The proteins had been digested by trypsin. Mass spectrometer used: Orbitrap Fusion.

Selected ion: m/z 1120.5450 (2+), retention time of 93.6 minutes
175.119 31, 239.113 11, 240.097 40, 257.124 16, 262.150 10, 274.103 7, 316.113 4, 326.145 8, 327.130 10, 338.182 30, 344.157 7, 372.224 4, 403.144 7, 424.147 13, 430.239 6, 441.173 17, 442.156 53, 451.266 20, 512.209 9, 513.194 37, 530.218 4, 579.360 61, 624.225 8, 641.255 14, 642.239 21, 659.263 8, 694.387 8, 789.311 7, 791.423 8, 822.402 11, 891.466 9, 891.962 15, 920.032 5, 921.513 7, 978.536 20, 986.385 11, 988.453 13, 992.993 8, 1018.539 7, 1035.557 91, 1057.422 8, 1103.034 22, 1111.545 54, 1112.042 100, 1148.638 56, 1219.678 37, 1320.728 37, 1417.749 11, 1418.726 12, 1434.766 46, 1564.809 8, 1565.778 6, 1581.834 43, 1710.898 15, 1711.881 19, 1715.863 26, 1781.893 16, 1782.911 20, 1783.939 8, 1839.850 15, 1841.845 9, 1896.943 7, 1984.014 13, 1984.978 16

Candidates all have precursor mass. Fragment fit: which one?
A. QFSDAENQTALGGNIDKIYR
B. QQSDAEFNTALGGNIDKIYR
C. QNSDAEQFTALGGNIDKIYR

(B)
Match counts for b and y ions: 11 for A, 20 for B and 11 for C.

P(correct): 99%
Fragment annotation: 175.119 (y1), 338.182 (y2), 451.266 (y3), 579.360 (y4), 694.387 (y5), 921.513 (y7), 978.536 (y8), 1035.557 (y9), 1148.638 (y10), 1219.678 (y11), 1320.728 (y12), 1434.766 (y13), 1581.834 (y14), 791.423 (y14^2), 891.466 (y16^2), 1896.943 (y17), 257.124 (b2), 344.157 (b3), 530.218 (b5), 659.263 (b6), 1018.539 (y9-NH3), 1417.749 (y13-NH3), 1564.809 (y14-NH3), 239.113 (b2-H2O), 240.097 (b2-NH3), 326.145 (b3-H2O), 327.130 (b3-NH3), 441.173 (b4-H2O), 442.156 (b4-NH3), 512.209 (b5-H2O), 513.194 (b5-NH3), 641.255 (b6-H2O), 642.239 (b6-NH3), 789.311 (b7-NH3), 1111.545 (p-H2O^2), 1112.042 (p-NH3^2), 274.103 (internal-SDA), 316.113 (internal-DAE), 403.144 (internal-SDAE), 891.962 (y16^2 isotope)